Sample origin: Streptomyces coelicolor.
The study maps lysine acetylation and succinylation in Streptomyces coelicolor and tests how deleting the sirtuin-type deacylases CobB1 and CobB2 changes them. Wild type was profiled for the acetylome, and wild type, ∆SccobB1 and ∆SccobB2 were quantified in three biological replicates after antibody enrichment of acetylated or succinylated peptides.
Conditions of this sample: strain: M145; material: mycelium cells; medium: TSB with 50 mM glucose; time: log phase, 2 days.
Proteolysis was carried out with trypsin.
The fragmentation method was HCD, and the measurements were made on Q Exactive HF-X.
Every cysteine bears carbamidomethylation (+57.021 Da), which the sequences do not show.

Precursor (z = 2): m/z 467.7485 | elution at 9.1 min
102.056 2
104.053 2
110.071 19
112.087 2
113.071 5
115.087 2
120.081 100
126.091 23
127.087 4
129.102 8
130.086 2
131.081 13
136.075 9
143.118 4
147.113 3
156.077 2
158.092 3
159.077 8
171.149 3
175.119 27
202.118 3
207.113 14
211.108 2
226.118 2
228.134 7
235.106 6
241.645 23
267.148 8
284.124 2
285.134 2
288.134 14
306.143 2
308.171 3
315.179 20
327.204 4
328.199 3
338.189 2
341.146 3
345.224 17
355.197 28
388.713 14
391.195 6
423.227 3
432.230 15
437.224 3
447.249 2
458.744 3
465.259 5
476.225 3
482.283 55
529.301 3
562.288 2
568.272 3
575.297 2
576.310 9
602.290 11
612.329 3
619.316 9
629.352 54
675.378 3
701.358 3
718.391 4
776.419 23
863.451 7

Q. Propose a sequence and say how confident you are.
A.
* ASFFHK(ac)R - confident

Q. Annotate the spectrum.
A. 175.119 = y1 | 345.224 = y2 | 482.283 = y3 | 629.352 = y4 | 315.179 = y4(2+) | 776.419 = y5 | 388.713 = y5(2+) | 863.451 = y6 | 432.230 = y6(2+) | 159.077 = b2 | 306.143 = b3 | 158.092 = y1-NH3 | 328.199 = y2-NH3 | 465.259 = y3-NH3 | 612.329 = y4-NH3 | 423.227 = y6-H2O(2+) | 288.134 = b3-H2O | 131.081 = a2 | 458.744 = prec-H2O(2+) | 207.113 = int SF-CO | 235.106 = int SF | 285.134 = int FH | 308.171 = int HK(ac) | 110.071 = imm(H) | 112.087 = imm(R-NH3) | 120.081 = imm(F) | 126.091 = imm(K(ac)-NH3) | 143.118 = imm(K(ac))

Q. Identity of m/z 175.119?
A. Ion: y1. m/z: 175.119. Corresponds to the last residue (R), charge 1+.

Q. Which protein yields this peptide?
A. Formyltransferase (SCO0499, Q9RK07), residues 197 to 203.

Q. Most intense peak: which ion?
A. The m/z 120.081 peak is imm(F), meaning the immonium ion of phenylalanine.

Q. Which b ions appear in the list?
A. b2 and b3.